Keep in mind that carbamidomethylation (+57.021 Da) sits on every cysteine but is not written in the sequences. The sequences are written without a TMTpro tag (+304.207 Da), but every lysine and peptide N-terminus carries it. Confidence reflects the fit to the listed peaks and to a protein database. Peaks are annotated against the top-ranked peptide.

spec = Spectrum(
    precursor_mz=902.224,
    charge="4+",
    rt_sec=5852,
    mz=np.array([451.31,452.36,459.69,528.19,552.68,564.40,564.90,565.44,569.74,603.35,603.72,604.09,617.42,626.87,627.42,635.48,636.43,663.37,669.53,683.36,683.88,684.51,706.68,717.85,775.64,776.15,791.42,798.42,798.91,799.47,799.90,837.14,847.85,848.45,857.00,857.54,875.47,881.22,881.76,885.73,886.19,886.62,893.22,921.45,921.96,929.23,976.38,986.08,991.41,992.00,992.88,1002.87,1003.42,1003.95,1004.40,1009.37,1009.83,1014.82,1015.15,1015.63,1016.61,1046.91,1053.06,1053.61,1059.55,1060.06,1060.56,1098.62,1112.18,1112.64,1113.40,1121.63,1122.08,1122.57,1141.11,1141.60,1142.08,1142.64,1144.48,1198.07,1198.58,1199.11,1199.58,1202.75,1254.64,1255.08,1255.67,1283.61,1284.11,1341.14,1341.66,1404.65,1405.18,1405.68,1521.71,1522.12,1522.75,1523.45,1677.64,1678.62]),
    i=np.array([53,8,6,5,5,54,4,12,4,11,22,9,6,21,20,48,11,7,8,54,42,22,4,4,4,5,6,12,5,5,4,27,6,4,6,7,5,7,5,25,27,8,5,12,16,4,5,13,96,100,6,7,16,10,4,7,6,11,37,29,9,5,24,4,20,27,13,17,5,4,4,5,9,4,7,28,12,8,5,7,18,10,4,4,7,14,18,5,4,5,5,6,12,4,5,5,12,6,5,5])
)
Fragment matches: 451.31: y1 | 452.36: y1 isotope | 564.40: y2 | 617.42: y3-H2O | 626.87: b8++ | 635.48: y3 | 636.43: y3 isotope | 683.36: b9++ | 798.42: y4 | 857.00: b12++ | 921.96: b13++ | 1003.42: b14++ | 1059.55: b15++ | 1098.62: y7 | 1141.11: b16++ | 1198.58: b17++ | 1255.08: b18++ | 1405.18: b21++
Best candidate: THYIVGYNLPSYEYLYNLGDQYALK 99%
Mods: only the fixed ones
Formula: C158[13C]14H251N33[15N]4O47
Calculated mass: 3604.8739 Da
Share of listed intensity explained: 29%
Bond coverage: 13 of 24
From protein: Dolichyl-diphosphooligosaccharide--protein glycosyltransferase subunit 1 (RPN1, P04843)
Position in protein: 328-352
Residues the ladder does not order: T1-N8, P10-Y12, G19-Q21

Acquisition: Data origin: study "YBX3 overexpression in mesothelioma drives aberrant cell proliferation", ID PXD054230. This sample is of Homo sapiens origin. Conditions of this sample: material: cultured cells; mixed conditions: mesothelioma patient-derived cell lines 7T, 8T, 13T and healthy primary control cells. Cleaved with trypsin. Recorded with CID fragmentation (instrument: Orbitrap Fusion Lumos). Expect fragment mass errors of up to 0.5 m/z.